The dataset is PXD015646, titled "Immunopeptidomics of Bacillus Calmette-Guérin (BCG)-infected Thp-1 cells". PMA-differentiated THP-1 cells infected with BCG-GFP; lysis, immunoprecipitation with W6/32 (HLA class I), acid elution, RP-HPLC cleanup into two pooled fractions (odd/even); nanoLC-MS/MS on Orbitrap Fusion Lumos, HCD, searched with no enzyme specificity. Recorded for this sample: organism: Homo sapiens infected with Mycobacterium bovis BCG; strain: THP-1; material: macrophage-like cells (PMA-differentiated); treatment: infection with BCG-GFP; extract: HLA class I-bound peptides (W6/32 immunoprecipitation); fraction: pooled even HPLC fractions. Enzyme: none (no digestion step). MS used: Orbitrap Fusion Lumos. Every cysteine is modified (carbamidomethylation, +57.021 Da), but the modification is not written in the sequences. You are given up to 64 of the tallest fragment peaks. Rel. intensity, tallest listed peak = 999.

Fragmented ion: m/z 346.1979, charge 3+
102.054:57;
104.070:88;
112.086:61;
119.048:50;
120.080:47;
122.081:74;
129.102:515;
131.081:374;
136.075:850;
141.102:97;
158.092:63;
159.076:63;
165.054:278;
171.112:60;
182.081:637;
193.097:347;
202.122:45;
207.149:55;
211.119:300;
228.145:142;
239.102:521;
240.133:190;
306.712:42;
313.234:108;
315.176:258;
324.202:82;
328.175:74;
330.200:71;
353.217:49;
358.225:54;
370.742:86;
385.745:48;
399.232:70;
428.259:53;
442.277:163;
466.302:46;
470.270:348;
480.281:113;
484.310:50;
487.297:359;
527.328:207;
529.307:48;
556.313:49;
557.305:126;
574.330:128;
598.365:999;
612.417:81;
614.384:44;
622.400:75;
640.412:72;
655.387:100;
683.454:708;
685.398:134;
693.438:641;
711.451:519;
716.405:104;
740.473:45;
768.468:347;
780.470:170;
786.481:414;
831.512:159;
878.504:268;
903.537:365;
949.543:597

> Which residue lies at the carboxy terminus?
Tyrosine, Y.

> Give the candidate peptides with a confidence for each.
SARLEKLGY [0.99]

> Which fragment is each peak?
182.08 → y1 +Y
239.10 → y2 +G
480.28 → y4 +KL
878.50 → y7 +RLE
949.54 → y8 +A
159.08 → b2 +SA
315.18 → b3 +R
158.09 → b3++
428.26 → b4 +L
557.31 → b5 +E
685.40 → b6 +K
780.47 → b7-H2O
131.08 → a2
529.31 → a5
399.23 → internal-RLE
470.27 → internal-ARLE
484.31 → internal-LEKL
527.33 → internal-RLEK
102.05 → imm(E)
112.09 → imm(R-NH3)
136.08 → imm(Y)

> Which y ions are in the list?
y1, y2, y4, y7 and y8.

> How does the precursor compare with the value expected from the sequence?
The theoretical m/z is 346.1977, which gives an error of +0.6 ppm.

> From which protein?
Speriolin-like protein (SPATC1L, Q9H0A9, Homo sapiens), residues 258 to 266.